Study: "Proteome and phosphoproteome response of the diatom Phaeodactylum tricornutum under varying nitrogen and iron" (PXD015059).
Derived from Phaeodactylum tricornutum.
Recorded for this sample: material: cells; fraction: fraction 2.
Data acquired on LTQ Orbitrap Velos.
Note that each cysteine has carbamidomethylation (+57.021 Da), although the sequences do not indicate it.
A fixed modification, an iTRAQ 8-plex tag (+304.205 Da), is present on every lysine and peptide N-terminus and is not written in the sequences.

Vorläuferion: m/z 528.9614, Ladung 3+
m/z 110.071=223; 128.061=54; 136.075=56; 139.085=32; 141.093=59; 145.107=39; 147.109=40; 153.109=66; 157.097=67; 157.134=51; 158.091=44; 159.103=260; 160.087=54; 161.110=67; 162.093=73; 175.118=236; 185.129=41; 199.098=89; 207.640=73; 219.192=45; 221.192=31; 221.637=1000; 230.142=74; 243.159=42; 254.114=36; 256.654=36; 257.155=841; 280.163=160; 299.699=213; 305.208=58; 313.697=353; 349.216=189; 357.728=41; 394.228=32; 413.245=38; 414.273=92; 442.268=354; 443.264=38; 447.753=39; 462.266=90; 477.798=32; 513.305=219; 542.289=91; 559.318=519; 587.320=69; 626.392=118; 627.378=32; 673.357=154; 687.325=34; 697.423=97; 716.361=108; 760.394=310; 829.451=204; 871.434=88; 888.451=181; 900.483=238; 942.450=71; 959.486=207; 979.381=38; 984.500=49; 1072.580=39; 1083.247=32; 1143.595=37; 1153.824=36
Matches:
1. HALAQSNPSSLR (prob. 99%)
PTMs: only the fixed ones
Error: -4.0 ppm
Share of listed intensity explained: 71%
Cleavages seen: 9 of 11
Neutral mass: 1583.862 Da
Order not fixed by the main ion series: S9-L11
Ions assigned: [(110.071, "immonium H"), (157.134, "int. AL-28"), (158.091, "y1-17"), (175.118, "y1"), (185.129, "int. AL"), (221.637, "b1^2+"), (257.155, "b2^2+"), (280.163, "y5^2+"), (305.208, "cleaved tag"), (313.697, "b3^2+"), (349.216, "b4^2+"), (413.245, "b5^2+"), (414.273, "a1"), (442.268, "b1"), (443.264, "b1 M+1"), (447.753, "b6-18^2+"), (462.266, "y4"), (513.305, "b2"), (542.289, "y5-17"), (559.318, "y5"), (626.392, "b3"), (673.357, "y6"), (697.423, "b4"), (760.394, "y7"), (871.434, "y8-17"), (888.451, "y8"), (942.450, "y9-17"), (959.486, "y9"), (1072.580, "y10"), (1143.595, "y11")]